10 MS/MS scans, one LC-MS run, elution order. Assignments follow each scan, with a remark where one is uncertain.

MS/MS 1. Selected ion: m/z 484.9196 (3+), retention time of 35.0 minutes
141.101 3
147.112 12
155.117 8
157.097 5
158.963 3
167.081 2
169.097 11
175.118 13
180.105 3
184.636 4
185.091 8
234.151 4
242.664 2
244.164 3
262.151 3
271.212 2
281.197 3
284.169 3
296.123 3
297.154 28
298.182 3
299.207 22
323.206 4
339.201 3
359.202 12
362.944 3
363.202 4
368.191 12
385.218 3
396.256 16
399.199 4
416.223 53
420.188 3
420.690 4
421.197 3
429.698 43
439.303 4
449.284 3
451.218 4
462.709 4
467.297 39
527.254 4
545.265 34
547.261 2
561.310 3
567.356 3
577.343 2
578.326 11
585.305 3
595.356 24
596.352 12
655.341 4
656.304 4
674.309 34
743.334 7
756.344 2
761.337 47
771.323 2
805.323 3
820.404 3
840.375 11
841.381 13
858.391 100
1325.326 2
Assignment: KVAPAQPSEEGPSR [firm]
Modifications: none
Mass error: +0.1 ppm
Source protein: Eukaryotic translation initiation factor 4B (Eif4b, Q5RKG9)
Order not fixed by the main ion series: K1-A3
Assigned peaks:
y1: 175.12
y2: 262.15
y3: 359.20
y3^2+: 180.11
y4: 416.22
y5: 545.27
y6: 674.31
y7: 761.34
y8: 858.39
y8^2+: 429.70
b3: 299.21
b4: 396.26
b5: 467.30
b5^2+: 234.15
b6: 595.36
b6^2+: 298.18
y4-17: 399.20
y5-18: 527.25
y6-18: 656.30
y7-18: 743.33
y8-18: 840.38
y8-18^2+: 420.69
b3-18: 281.20
b3-18^2+: 141.10
b5-18: 449.28
b6-18: 577.34
b6-17: 578.33
a3: 271.21
a5: 439.30
a6: 567.36
internal PS-28: 157.10
internal PS-18: 167.08
internal AP: 169.10
internal PS: 185.09
internal PAQ: 297.15
internal VAPA: 339.20
internal APAQ: 368.19

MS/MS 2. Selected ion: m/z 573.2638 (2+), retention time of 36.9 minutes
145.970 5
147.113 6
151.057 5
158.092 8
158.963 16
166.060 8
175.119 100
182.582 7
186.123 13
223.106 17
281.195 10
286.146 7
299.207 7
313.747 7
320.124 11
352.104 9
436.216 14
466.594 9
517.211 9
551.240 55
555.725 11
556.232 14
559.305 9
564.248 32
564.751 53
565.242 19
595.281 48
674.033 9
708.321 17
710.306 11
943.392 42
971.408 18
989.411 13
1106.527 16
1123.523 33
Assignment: GKLDDYQER and a sodium ion in place of a proton (+21.982 Da), position not fixed by the fragments [good]
Assigned peaks:
y1: 175.12
y4: 595.28
y5: 710.31
b2: 186.12
b3: 299.21
b4: 436.22
b5: 551.24
b8: 971.41
y1-17: 158.09
y2-18: 286.15
b3-18: 281.20
precursor-17^2+: 564.75

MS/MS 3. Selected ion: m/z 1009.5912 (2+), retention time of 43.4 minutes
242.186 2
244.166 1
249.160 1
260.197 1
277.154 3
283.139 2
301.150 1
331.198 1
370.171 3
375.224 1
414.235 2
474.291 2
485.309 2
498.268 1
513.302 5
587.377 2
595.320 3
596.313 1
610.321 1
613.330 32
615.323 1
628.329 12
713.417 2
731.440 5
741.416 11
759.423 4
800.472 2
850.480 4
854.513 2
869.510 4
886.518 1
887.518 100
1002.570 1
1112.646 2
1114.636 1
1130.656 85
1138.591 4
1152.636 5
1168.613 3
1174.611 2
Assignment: no reliable match

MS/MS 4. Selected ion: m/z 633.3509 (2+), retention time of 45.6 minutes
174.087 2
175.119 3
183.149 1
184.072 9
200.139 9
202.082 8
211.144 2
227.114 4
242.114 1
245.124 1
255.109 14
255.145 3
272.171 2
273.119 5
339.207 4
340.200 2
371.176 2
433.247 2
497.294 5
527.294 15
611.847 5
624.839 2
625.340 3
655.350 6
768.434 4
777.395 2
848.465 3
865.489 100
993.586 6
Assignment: [Carbamyl]-GTAKPLQPSAPR [good]
Modifications: carbamylation on the N-terminus
Mass error: -1.2 ppm
Source protein: Major vault protein (Mvp, Q62667)
Order not fixed by the main ion series: G1-T2, P8-A10
Assigned peaks:
y1: 175.12
y2: 272.17
y5: 527.29
y6: 655.35
y7: 768.43
y8: 865.49
y8^2+: 433.25
y9: 993.59
y9^2+: 497.29
b2: 202.08
b3: 273.12
y2-17: 255.15
y8-17: 848.47
b2-18: 184.07
b3-18: 255.11
a2: 174.09
a3: 245.12
precursor-17^2+: 624.84
internal PL-28: 183.15
internal AK: 200.14
internal PL: 211.14
precursor-17^2+ isotope: 625.34

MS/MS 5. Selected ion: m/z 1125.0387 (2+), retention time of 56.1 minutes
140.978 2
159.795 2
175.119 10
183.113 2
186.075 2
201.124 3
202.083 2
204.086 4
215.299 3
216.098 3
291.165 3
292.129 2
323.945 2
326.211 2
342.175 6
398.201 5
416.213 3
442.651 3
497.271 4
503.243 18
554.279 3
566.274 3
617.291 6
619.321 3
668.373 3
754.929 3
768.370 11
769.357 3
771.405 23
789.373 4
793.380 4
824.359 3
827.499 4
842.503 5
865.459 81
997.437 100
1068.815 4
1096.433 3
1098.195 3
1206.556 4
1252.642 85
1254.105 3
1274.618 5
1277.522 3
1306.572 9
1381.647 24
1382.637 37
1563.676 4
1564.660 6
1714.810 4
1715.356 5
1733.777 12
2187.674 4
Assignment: VTNTVGIEQTGETEATNPDGSK with an M+1 precursor [good]
Modifications: none
Order not fixed by the main ion series: V1-T2, N3-T4, G6-I7, E8-Q9, T10-E14, A15-T16, P18-D19, G20-K22
Assigned peaks:
y3: 291.17
y5: 503.24
y6: 617.29
y8: 789.37
y13: 1306.57
y15: 1563.68
y17: 1733.78
b2: 201.12
b4: 416.21
b2-18: 183.11
b4-18: 398.20
b5-18: 497.27

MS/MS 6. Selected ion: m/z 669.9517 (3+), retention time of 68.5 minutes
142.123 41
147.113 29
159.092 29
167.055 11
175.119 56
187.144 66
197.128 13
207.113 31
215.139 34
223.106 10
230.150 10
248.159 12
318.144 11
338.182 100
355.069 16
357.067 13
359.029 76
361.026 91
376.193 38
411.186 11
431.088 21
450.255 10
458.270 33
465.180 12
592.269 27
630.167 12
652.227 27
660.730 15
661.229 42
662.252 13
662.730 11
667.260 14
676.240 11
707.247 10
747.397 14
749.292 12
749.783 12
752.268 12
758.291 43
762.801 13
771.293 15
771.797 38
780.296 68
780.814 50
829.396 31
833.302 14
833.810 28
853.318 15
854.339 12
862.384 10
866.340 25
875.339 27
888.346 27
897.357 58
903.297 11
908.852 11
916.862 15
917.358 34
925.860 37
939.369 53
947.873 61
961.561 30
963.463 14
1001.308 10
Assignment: ITSFPESESYSYETTTK + a calcium ion in place of two protons (+37.947 Da) (site open) [good]
Source protein: Microtubule-associated protein 1B (Map1b, P15205)
Assigned peaks:
y1: 147.11
y2: 248.16
y4: 450.26
y7: 829.40
y11^2+: 667.26
y13^2+: 780.30
y15^2+: 897.36
y16^2+: 947.87
b2: 215.14
y2-18: 230.15
y13-18^2+: 771.29
y13-17^2+: 771.80
y15-18^2+: 888.35
y16-17^2+: 939.37
b2-18: 197.13
a2: 187.14

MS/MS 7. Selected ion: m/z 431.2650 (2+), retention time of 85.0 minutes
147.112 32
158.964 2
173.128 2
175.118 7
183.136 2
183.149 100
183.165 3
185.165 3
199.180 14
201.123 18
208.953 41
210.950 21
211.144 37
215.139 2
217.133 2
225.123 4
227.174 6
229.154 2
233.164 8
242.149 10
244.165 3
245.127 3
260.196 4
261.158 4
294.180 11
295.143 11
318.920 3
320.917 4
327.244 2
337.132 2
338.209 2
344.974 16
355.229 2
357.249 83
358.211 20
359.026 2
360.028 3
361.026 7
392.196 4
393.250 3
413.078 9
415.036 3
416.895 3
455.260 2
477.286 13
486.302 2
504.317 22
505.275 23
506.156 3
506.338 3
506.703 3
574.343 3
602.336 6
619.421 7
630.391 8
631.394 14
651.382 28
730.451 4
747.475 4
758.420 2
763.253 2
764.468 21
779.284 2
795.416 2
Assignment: PIFFPIK [firm]
Modifications: none
Mass error: -0.7 ppm
Source protein: Protein arginine N-methyltransferase 5 (Prmt5, A6KGU5)
Order not fixed by the main ion series: none
Assigned peaks:
y1: 147.11
y2: 260.20
y3: 357.25
y4: 504.32
y5: 651.38
y6: 764.47
b2: 211.14
b3: 358.21
b4: 505.28
b5: 602.34
a2: 183.15
a4: 477.29
internal FP-28: 217.13
internal IF-28: 233.16
internal FP: 245.13
internal IF: 261.16
internal FF: 295.14
internal FFP: 392.20

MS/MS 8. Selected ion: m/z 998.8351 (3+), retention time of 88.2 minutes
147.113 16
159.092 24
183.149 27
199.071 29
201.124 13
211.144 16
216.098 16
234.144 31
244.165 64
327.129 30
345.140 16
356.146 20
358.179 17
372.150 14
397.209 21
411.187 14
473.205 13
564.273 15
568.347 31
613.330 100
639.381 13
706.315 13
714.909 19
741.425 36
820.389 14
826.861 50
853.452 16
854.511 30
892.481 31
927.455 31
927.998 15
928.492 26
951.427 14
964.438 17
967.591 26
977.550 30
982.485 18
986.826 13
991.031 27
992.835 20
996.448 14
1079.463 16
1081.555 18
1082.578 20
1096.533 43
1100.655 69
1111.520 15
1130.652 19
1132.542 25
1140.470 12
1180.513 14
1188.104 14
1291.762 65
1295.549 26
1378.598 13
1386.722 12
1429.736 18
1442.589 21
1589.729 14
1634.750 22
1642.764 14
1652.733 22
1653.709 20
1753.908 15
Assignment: SSEEALIAPPDAVAVDCKDPDDVVPVGQR with an M+2 precursor [tentative]
Assigned peaks:
y10: 1081.56
y21^2+: 1096.53
b20-17^2+: 996.45

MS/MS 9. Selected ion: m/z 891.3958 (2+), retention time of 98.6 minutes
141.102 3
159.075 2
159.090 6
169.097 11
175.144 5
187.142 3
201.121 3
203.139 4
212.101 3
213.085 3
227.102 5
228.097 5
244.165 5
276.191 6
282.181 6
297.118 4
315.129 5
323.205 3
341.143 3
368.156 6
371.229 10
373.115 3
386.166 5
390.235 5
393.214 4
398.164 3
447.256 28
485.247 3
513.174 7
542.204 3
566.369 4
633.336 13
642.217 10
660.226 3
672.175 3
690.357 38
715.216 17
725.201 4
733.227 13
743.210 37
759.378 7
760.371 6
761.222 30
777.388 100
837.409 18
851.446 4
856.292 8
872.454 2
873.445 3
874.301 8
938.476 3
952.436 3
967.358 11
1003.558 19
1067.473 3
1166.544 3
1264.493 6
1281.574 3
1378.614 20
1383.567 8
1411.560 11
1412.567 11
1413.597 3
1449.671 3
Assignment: SSASAPDVDDPEAFPALA with a sodium ion in place of a proton (+21.982 Da); the site is not settled [tentative]
Assigned peaks:
y2: 203.14
y4: 371.23
y10: 1067.47
y11: 1166.54
y12: 1281.57
y13: 1378.61
y14: 1449.67
b10: 967.36
b13: 1264.49
b14: 1411.56
b3-18: 228.10
b4-18: 315.13
b5-18: 386.17
a14: 1383.57
b14 isotope: 1412.57

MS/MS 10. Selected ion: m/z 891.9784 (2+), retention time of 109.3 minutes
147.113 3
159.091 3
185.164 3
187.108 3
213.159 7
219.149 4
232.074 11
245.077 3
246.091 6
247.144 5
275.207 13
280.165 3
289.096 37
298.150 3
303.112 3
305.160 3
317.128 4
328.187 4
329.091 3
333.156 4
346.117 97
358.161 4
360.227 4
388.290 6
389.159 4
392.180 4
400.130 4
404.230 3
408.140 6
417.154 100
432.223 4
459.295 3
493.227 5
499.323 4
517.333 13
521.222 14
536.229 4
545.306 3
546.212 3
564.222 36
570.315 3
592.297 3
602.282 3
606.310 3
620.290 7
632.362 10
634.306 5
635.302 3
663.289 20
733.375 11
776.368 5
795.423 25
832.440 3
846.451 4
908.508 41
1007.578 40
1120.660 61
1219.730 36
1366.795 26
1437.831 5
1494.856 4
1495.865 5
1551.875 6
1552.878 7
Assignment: [Carbamyl]-GMGGAFVLVLYDEIKK [good]
Modifications: carbamylation on the N-terminus
Mass error: +2.0 ppm
Order not fixed by the main ion series: G1-M2
Assigned peaks:
y1: 147.11
y2: 275.21
y3: 388.29
y4: 517.33
y5: 632.36
y6: 795.42
y7: 908.51
y8: 1007.58
y9: 1120.66
y10: 1219.73
y11: 1366.80
y12: 1437.83
y13: 1494.86
y14: 1551.88
b2: 232.07
b3: 289.10
b4: 346.12
b5: 417.15
b6: 564.22
b7: 663.29
b8: 776.37
y4-18: 499.32
b6-18: 546.21
a5: 389.16
a6: 536.23
internal VL-28: 185.16
internal VL: 213.16
internal FV-28: 219.15
internal DE: 245.08
internal MGG: 246.09
internal FV: 247.14
internal MGGA: 317.13
internal GGAF: 333.16
internal DEI: 358.16
internal FVL: 360.23
internal LYD: 392.18
internal YDE: 408.14
internal FVLV: 459.30
internal LYDE: 521.22
y13 isotope: 1495.87
y14 isotope: 1552.88

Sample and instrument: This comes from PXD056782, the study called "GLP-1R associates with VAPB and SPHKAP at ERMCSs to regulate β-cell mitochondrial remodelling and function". organism=Rattus norvegicus. Experimental condition: material: beta cell line (insulinoma cells); extract: anti-FLAG co-immunoprecipitate, on-bead tryptic digest. Digestion was done with trypsin. Acquired on Q Exactive with HCD.